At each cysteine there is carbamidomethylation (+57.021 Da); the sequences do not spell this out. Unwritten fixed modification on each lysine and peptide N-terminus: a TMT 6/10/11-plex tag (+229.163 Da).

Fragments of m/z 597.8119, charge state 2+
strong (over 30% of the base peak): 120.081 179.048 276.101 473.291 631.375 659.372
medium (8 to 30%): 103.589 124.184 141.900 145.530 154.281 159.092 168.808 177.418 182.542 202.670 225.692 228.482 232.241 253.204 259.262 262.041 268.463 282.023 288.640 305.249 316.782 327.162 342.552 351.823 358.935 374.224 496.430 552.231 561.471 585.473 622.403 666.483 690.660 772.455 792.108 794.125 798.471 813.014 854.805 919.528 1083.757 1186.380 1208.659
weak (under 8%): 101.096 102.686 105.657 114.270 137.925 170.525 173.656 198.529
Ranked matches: {"SGVWLFPC": "99%"}
Mods: only the fixed ones | Chemical formula: C54[13C]4H84N11[15N]O13S | Calculated mass: 1193.6106 Da | Precursor error: -1.1 ppm | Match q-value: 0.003 | Species: Mytilus galloprovincialis | Measured neutral mass: 1193.609 Da | Specificity: one end was not made by the enzyme | Order not fixed by the main ion series: S1-G2
Fragment ions:
120.081	immonium F
159.092	immonium W
179.048	y1
276.101	y2
374.224	b2
473.291	b3
631.375	a4
659.372	b4
772.455	b5
919.528	b6

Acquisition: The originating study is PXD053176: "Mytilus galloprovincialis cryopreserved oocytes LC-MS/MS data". organism=Mytilus galloprovincialis. Proteolysis: trypsin. Spectra were acquired on LTQ Orbitrap Elite.